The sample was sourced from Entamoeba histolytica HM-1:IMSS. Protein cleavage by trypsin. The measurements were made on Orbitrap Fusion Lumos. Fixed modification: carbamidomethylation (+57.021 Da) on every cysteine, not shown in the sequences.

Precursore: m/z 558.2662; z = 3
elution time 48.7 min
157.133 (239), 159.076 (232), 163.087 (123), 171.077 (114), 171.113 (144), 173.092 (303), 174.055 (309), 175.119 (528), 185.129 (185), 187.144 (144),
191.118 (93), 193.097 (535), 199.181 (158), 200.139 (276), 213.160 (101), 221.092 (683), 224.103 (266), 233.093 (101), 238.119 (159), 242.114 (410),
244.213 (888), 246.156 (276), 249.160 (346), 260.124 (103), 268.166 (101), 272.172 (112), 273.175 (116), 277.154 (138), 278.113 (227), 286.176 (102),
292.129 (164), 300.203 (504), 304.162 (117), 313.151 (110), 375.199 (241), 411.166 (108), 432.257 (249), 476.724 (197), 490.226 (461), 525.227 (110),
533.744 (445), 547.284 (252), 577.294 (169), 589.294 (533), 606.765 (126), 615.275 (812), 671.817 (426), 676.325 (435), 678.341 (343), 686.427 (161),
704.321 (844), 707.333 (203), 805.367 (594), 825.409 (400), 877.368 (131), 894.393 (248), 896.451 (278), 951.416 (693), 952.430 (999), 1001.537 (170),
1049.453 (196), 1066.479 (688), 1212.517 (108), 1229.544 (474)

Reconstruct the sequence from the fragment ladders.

Taking the precursor at m/z 558.2662 with its charge of 3+, we get a neutral mass of 1671.777 Da.

The y series is read from the C-terminus and starts from water plus a proton (19.018):
y1 175.119: +156.101 = R
y2 304.162: +129.043 = E
y3 432.257: +128.095 = K
y4 547.284: +115.027 = D
y5 676.325: +129.041 = E
y6 805.367: +129.042 = E
y7 952.430: +147.063 = F
y8 1066.479: +114.049 = N
y9 1229.544: +163.065 = Y
Spacing between the final y ion and MH+: 443.24 = unidentified residues

b ions, from the N-terminus, starting at a proton (1.007):
b2 159.076: +158.069 = a gap consistent with A + S, or G + T
b3 260.124: +101.048 = T

Across the two ladders, b 260.124 to the complement of y 1229.544: 184.12 = a gap consistent with A + L/I

Together the steps give [158.069 Da]T[184.12 Da]YNFEEDKER, with each open stretch written as its mass.

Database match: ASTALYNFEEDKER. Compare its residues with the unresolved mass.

Gap 158.069 -> AS (158.069)
Gap 184.12 -> AL (184.121)
Peptide mass: 1671.774 Da (calculated).

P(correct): 99%
Fragment ions:
y1	175.119
y2	304.162
y3	432.257
y4	547.284
y5	676.325
y6	805.367
y7	952.430
y7^2	476.724
y8	1066.479
y8^2	533.744
y9	1229.544
y9^2	615.275
y10^2	671.817
y11^2	707.333
b2	159.076
b3	260.124
y8-NH3	1049.453
y8-NH3^2	525.227
y9-NH3	1212.517
y9-NH3^2	606.765
b3-H2O	242.114
b4-H2O	313.151
b6-H2O	589.294
b7-NH3	704.321
AL-CO internal	157.133
TA internal	173.092
AL internal	185.129
LY-CO internal	249.160
TAL-H2O internal	268.166
LY internal	277.154
YN internal	278.113
TAL internal	286.176